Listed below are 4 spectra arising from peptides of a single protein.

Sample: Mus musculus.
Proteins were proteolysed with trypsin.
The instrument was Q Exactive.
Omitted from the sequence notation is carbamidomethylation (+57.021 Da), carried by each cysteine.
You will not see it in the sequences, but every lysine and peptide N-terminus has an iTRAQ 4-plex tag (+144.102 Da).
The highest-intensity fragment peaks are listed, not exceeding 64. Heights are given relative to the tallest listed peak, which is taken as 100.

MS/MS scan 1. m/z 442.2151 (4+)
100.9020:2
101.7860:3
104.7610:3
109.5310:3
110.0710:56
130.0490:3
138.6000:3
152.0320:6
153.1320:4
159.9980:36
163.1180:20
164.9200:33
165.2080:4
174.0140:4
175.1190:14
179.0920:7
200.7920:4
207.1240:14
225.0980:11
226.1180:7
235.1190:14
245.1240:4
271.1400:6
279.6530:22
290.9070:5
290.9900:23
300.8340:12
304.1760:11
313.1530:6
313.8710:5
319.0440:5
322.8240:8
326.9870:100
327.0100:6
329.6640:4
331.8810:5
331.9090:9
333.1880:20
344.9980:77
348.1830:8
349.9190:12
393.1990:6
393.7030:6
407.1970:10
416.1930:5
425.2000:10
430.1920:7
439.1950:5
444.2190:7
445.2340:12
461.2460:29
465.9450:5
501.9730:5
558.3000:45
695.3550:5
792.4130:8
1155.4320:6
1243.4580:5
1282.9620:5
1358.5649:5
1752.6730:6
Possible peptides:
1. M(ox)HSHSHPPHPQASR, 0.99
Annotation: Imm-H 110.0710, y1 175.1190, y2-NH3 245.1240, y5-NH3 2+ 271.1400, y5 2+ 279.6530, y3 333.1880, y6 2+ 348.1830, b6-H2O 2+ 430.1920, b6 2+ 439.1950, y4-NH3 444.2190, y8 2+ 445.2340, y4 461.2460, y5 558.3000, y6 695.3550, y7 792.4130

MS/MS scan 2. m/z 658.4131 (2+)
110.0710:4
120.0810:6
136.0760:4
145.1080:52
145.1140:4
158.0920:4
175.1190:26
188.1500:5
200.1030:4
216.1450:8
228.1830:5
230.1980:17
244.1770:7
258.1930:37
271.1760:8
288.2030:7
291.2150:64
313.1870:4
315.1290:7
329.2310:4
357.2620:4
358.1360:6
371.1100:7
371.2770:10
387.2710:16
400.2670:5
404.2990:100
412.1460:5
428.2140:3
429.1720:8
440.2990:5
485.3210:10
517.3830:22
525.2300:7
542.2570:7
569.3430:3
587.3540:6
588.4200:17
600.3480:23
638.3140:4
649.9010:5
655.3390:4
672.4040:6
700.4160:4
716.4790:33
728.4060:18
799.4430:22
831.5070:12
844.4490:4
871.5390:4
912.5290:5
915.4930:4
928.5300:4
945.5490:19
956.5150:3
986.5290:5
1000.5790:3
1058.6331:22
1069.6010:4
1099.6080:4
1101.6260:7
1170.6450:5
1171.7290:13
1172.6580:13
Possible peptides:
1. IINDGAAILK, 0.99
Annotation: cleaved tag 145.1080, int GAA 200.1030, a1 230.1980, b1 258.1930, y1 291.2150, int GAAI 313.1870, int DGAA 315.1290, int NDGA 358.1360, b2 371.2770, y2-NH3 387.2710, y2 404.2990, b3 485.3210, y3 517.3830, y4 588.4200, b4 600.3480, p-NH3 2+ 649.9010, a6 700.4160, y6 716.4790, b6 728.4060, b7 799.4430, y7 831.5070, b8 912.5290, y8-NH3 928.5300, y8 945.5490, y9 1058.6331

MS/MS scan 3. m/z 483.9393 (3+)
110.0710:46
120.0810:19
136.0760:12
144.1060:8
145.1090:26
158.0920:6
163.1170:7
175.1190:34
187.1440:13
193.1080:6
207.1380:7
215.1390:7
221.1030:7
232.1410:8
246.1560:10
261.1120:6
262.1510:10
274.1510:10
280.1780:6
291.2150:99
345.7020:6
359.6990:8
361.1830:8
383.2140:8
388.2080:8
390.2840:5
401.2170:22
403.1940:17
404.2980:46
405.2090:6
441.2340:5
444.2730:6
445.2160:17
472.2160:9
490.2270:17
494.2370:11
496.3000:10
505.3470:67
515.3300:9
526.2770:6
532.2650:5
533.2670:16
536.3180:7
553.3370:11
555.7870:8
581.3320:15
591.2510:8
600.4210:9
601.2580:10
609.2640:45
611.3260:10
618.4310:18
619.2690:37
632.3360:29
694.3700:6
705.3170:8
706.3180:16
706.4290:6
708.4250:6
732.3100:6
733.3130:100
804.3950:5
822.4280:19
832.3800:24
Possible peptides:
1. EESENVLTLK, 0.99
Annotation: cleaved tag 145.1090, int LT-CO 187.1440, int LT 215.1390, a1 246.1560, b1 274.1510, y1 291.2150, b2 403.1940, y2 404.2980, b3-H2O 472.2160, b3 490.2270, y3 505.3470, y4-H2O 600.4210, b4-H2O 601.2580, y4 618.4310, b4 619.2690, a5 705.3170, b5 733.3130, b6 832.3800

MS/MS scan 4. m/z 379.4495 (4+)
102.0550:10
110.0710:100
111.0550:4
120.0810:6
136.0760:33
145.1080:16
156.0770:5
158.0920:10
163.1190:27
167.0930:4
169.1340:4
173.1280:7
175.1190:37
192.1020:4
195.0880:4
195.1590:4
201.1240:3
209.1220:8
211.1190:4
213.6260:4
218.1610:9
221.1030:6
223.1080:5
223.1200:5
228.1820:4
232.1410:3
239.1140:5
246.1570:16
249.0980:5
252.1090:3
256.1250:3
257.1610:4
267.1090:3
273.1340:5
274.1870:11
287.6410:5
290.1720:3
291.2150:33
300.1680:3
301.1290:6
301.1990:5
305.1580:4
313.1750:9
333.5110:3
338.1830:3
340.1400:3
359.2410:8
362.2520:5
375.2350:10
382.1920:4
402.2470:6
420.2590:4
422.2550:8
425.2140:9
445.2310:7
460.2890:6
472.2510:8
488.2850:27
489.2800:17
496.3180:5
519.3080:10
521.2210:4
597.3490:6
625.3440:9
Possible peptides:
1. TLEHYTHNTVR, 0.99
Annotation: Imm-E 102.0550, Imm-H 110.0710, Imm-Y 136.0760, cleaved tag 145.1080, y1-NH3 158.0920, int TV-CO 173.1280, y1 175.1190, int TV 201.1240, int TH-CO 211.1190, a1 218.1610, int TH-H2O 221.1030, int TH 239.1140, b1 246.1570, int EH-H2O 249.0980, int HN 252.1090, y2-NH3 257.1610, int EH 267.1090, int HY-CO 273.1340, y2 274.1870, int HY 301.1290, y5-NH3 2+ 305.1580, b4 2+ 313.1750, b2 359.2410, y3 375.2350, b6 2+ 445.2310, a3 460.2890, y4-NH3 472.2510, b3 488.2850, y4 489.2800, a4 597.3490, b4 625.3440

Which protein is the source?
Serine/threonine-protein phosphatase 2B catalytic subunit gamma isoform (Ppp3cc, P48455).

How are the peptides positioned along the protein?
IINDGAAILK (60-69), TLEHYTHNTVR (240-250), EESENVLTLK (408-417), MHSHSHPPHPQASR (491-504).

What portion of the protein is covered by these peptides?
Covered: 45 of 513 residues = 9%.